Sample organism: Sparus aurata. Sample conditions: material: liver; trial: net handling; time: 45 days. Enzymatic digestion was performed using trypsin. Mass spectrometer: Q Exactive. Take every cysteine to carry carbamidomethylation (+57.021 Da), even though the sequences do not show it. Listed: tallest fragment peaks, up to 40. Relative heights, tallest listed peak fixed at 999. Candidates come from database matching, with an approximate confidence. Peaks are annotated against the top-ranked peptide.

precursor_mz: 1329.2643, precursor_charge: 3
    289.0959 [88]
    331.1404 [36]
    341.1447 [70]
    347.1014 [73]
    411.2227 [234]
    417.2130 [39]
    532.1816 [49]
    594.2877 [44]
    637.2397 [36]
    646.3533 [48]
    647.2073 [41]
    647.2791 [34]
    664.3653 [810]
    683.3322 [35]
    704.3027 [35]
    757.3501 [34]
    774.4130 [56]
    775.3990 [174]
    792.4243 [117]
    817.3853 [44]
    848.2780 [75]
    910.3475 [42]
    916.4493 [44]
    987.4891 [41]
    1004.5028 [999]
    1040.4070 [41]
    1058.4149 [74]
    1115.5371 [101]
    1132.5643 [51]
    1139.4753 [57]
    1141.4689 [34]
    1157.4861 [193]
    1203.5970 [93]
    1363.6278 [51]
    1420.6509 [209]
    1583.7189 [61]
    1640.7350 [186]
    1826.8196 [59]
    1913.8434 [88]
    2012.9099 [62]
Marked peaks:
411.22: y3+ +YTK
664.37: y6+ +PGV
792.42: y7+ +Q
1004.50: y9+ +PD
1132.56: y10+ +Q
1203.60: y11+ +A
1363.63: y12+ +C
1420.65: y13+ +G
1583.72: y14+ +Y
1640.74: y15+ +G
1826.82: y16+ +W
1913.84: y17+ +S
2012.91: y18+ +V
347.10: b3+ +DAC
532.18: b5+ +QG
647.21: b6+ +D
848.28: b9+ +SGG
1058.41: b11+ +PL
1157.49: b12+ +V
646.35: y6-H2O+
774.41: y7-H2O+
775.40: y7-NH3+
1115.54: y10-NH3+
1040.41: b11-H2O+
1139.48: b12-H2O+
289.10: internal CQ
331.14: internal SWG
341.14: internal QPD
417.21: internal PGVY
594.29: internal PDQPGV
Plausible peptides:
1. DACQGDSGGPLVCSGTLQGIVSWGYGCAQPDQPGVYTK - 99%
Molecular formula: C169H257N47O59S3
Precursor mass error: -0.2 ppm
Bond coverage: 19 of 37
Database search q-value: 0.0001
Protein match: trypsin (LOC115566650, A0A671WIX1)
Residues: 194-231
Species: Sparus aurata
Residues whose order the peaks leave open: D1-C3, Q4-G5, S7-G9, P10-L11, C13-I20, P30-D31, P33-V35, Y36-K38